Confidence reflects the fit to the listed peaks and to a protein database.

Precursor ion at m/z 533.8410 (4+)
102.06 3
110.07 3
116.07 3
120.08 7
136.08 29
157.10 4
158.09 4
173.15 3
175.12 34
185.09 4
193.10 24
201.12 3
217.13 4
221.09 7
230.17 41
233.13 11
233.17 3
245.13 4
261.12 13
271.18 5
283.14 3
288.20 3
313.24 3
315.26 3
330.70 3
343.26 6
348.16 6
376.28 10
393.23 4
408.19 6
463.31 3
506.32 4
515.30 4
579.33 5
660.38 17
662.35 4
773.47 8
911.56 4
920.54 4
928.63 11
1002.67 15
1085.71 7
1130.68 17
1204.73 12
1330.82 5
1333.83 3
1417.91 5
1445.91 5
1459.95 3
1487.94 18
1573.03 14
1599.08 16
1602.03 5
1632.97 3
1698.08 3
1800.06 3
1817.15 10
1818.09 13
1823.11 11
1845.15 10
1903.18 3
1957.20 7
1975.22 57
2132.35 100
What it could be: {"(+229.16)-LLK(+229.16)DSDK(+229.16)IPFIR": "99%"}
Molecular formula: C91[13C]12H173N20[15N]3O24 | Bond coverage: 8 of 11
Identified fragments: 175.12 -> y1, 288.20 -> y2, 1002.67 -> y6, 1204.73 -> y8, 660.38 -> y9 2+, 343.26 -> b1, 928.63 -> b4, 1130.68 -> b6, 1487.94 -> b7, 1698.08 -> b9, 1845.15 -> b10, 158.09 -> y1-NH3, 271.18 -> y2-NH3, 515.30 -> y4-NH3, 315.26 -> a1, 1459.95 -> a7, 1817.15 -> a10, 2132.35 -> parent, 120.08 -> imm(F), 230.17 -> whole tag

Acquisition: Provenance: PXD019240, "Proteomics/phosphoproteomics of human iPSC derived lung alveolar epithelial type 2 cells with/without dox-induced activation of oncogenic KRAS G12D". In terms of species, the sample is from Homo sapiens. Sample details: strain: iPSC line with NKX2-1 GFP and SFTPC tdTomato reporters; material: iPSC-derived alveolar epithelial type 2 cells; genotype: doxycycline-inducible KRAS G12D in AAVS1; extract: whole proteome; tmt mix: doxycycline vs vehicle. The protein sample was treated with trypsin for digestion. The data come from Q Exactive HF-X. Fragments with a clear isotope pattern were recalculated as singly charged ions.